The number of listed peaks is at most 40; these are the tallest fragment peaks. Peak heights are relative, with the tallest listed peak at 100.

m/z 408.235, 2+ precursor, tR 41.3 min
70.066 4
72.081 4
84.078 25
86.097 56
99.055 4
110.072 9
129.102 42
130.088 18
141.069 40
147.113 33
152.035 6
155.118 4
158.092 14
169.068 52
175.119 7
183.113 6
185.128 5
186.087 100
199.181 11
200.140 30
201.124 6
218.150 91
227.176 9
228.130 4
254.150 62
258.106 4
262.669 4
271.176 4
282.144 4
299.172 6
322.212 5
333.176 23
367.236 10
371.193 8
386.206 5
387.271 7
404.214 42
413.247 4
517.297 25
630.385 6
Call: ANILADAK (prob. 99%)
Modified residues: none | Chemical formula: C35H62N10O12 | Bond coverage: 6 of 7 | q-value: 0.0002 | Protein's organism: Streptococcus pneumoniae | Observed mass: 814.455 Da
Assignments: 147.113 is y(1); 218.150 is y(2); 333.176 is y(3); 404.214 is y(4); 517.297 is y(5); 630.385 is y(6); 186.087 is b(2); 299.172 is b(3); 129.102 is y(1)-H2O; 130.088 is y(1)-NH3; 200.140 is y(2)-H2O; 201.124 is y(2)-NH3; 386.206 is y(4)-H2O; 282.144 is b(3)-NH3; 158.092 is a(2); 271.176 is a(3); 185.128 is LA internal; 199.181 is IL-CO internal; 227.176 is IL internal; 258.106 is ADA internal; 371.193 is LADA internal; 86.097 is imm(L/I)

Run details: Organism(s): Streptococcus pneumoniae TIGR4. The study checks for ribosomal protein bL27 and its N-terminal processing in purified 70S ribosomes of Streptococcus pneumoniae. Ribosomes from wild-type TIGR4 are compared with those from a TIGR4 mutant lacking the Prp protease, one run each. Conditions of this sample: strain: TIGR4; material: purified 70S ribosome; extract: in-gel trypsin digest, three gel slices. Cleavage enzyme: trypsin. The measurements were made on Q Exactive HF.